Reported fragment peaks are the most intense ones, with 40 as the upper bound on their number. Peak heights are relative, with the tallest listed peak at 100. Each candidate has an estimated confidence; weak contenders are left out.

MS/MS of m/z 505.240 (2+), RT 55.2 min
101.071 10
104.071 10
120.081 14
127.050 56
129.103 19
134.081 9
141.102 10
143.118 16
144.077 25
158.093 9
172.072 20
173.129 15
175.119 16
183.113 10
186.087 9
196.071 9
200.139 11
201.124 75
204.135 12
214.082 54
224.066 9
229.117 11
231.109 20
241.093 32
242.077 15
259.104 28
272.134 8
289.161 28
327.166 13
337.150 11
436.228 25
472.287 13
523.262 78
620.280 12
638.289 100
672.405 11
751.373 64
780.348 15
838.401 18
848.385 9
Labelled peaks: imm(F) = 120.081, a1 = 144.077, y1-NH3 = 158.093, b1 = 172.072, internal-SL-CO = 173.129, y1 = 175.119, internal-SL-H2O = 183.113, internal-SL = 201.124, internal-LD = 229.117, a2 = 231.109, b2-H2O = 241.093, b2-NH3 = 242.077, b2 = 259.104, y3-NH3 = 272.134, y3 = 289.161, y4 = 436.228, y5 = 523.262, y6-H2O = 620.280, y6 = 638.289, y7 = 751.373, y8 = 838.401
Peptide: (+57.02)-NSLDSFGGR - 90%
Modifications: carbamidomethylation on the N-terminus | Formula: C41H64N14O16 | Calculated mass: 1008.4625 Da | Bond coverage: 7 of 8 | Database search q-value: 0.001 | Source protein: DBIRD complex subunit ZNF326 (ZNF326, Q5BKZ1) | Order not fixed by the main ion series: none

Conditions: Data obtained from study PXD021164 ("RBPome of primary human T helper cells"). Taxonomy: Homo sapiens. The study maps RNA-binding proteins (the RBPome) of primary T helper cells by UV crosslinking followed by oligo-dT RNA interactome capture and orthogonal organic phase separation. This human RNA interactome capture subset compares UV-crosslinked with non-crosslinked CD4+ T cell blasts cultured under TH0 conditions from separate donors, plus one induced regulatory T cell sample. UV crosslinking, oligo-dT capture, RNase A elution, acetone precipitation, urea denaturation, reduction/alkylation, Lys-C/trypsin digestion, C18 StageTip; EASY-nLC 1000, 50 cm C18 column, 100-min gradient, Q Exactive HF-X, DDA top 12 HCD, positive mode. Recorded for this sample: material: CD4+ T helper cells (TH0 culture); treatment: UV crosslinking; extract: oligo-dT RNA interactome capture eluate, RNase treated. The peptides come from proteins digested with trypsin. MS2 fragmentation method: HCD.